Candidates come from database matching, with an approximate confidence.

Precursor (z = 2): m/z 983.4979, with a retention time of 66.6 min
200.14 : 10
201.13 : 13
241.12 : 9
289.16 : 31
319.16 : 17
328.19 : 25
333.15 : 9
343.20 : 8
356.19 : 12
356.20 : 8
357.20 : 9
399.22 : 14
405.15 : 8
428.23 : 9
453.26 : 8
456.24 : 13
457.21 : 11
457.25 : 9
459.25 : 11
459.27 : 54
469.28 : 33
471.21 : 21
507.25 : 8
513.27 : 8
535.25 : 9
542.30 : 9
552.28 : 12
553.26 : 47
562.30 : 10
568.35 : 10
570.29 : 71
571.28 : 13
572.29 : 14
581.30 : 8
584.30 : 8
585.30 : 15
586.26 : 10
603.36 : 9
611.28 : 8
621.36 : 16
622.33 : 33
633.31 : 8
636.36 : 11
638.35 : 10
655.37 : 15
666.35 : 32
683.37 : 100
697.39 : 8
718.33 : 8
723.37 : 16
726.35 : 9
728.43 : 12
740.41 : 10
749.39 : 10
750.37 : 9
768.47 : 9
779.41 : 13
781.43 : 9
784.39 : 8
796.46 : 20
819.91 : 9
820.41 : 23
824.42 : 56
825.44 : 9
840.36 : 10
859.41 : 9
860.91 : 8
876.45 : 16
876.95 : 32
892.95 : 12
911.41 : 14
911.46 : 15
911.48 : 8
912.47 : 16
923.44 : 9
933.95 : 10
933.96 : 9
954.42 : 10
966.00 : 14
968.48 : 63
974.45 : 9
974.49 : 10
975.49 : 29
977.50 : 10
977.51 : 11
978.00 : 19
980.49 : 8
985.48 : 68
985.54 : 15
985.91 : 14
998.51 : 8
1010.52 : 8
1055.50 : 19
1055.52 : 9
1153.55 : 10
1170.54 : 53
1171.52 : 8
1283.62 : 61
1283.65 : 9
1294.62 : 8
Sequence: VDIAGNIIDSGSTTYGINR 0.99
PTMs: none | Calculated monoisotopic mass: 1964.9803 Da | Mass error: +0.5 ppm | Neutral mass: 1964.981 Da
What each peak is:
| m/z | ion |
|---|---|
| 289.16 | y2 |
| 328.19 | b3 |
| 399.22 | b4 |
| 456.24 | b5 |
| 459.27 | y4 |
| 552.28 | b6-18 |
| 553.26 | b6-17 |
| 570.29 | b6 |
| 622.33 | y5 |
| 633.31 | y12-18^2+ |
| 655.37 | a7 |
| 666.35 | b7-17 |
| 683.37 | b7 |
| 723.37 | y6 |
| 784.39 | y15^2+ |
| 796.46 | b8 |
| 819.91 | y16^2+ |
| 824.42 | y7 |
| 876.45 | y17^2+ |
| 876.95 | y17^2+ isotope |
| 911.46 | y8 |
| 911.48 | b9 |
| 912.47 | y8 isotope |
| 933.96 | y18^2+ |
| 968.48 | y9 |
| 974.49 | parent-18^2+ |
| 980.49 | b10-18 |
| 998.51 | b10 |
| 1055.50 | y10 |
| 1055.52 | b11 |
| 1170.54 | y11 |
| 1283.62 | y12 |

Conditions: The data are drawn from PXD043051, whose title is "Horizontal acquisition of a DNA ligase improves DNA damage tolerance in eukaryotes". Taxonomy: Adineta vaga. Conditions of this sample: material: whole animal soluble protein extract. The digesting enzyme was trypsin. Measurements were performed with timsTOF Pro as the instrument.